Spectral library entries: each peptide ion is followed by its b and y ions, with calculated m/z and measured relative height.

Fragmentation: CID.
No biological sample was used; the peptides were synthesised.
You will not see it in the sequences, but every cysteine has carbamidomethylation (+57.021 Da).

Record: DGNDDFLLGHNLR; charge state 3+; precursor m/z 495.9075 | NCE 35
173.056 72 b2
175.119 8 y1
270.156 50 y4²⁺
287.099 35 b3
288.203 15 y2
298.667 326 y5²⁺
355.209 486 y6²⁺
402.126 90 b4
402.246 90 y3
411.751 324 y7²⁺
485.285 786 y8²⁺
517.153 34 b5
539.305 19 y4
542.738 534 b10²⁺
542.799 534 y9²⁺
596.326 59 y5
600.312 999 y10²⁺
656.302 13 b12²⁺
657.333 860 y11²⁺
664.221 16 b6
685.844 118 y12²⁺
709.410 25 y6
777.305 14 b7
822.494 5 y7
890.389 1 b8
969.563 1 y8
1084.469 1 b10
1084.590 1 y9

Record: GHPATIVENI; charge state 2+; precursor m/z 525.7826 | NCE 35
195.088 58 b2
246.145 390 y2
289.158 1 b6²⁺
292.140 4 b3
338.692 81 b7²⁺
363.178 43 b4
375.187 319 y3
403.214 196 b8²⁺
460.235 795 b9²⁺
464.225 91 b5
474.256 262 y4
497.272 71 y9²⁺
577.309 297 b6
587.340 50 y5
676.378 999 b7
688.388 34 y6
759.425 2 y7
805.420 877 b8
856.477 92 y8
919.463 313 b9
993.536 1 y9

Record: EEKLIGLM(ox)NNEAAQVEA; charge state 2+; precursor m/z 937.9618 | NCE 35
318.166 60 y3
387.187 40 b3
446.225 90 y4
500.271 153 b4
517.262 74 y5
579.795 4 b10²⁺
588.299 54 y6
613.356 458 b5
644.316 15 b11²⁺
670.377 96 b6
679.835 16 b12²⁺
715.353 53 b13²⁺
717.341 54 y7
779.383 248 b14²⁺
783.461 283 b7
808.919 68 y15²⁺
828.917 999 b15²⁺
831.384 56 y8
873.441 21 y16²⁺
930.496 20 b8
945.427 110 y9
1044.539 181 b9
1092.463 340 y10
1158.582 82 b10
1205.547 83 y11
1262.568 825 y12
1287.625 141 b11
1358.662 229 b12
1375.652 184 y13
1429.699 271 b13
1488.736 61 y14
1557.758 176 b14
1616.831 2 y15
1656.826 30 b15
1745.874 3 y16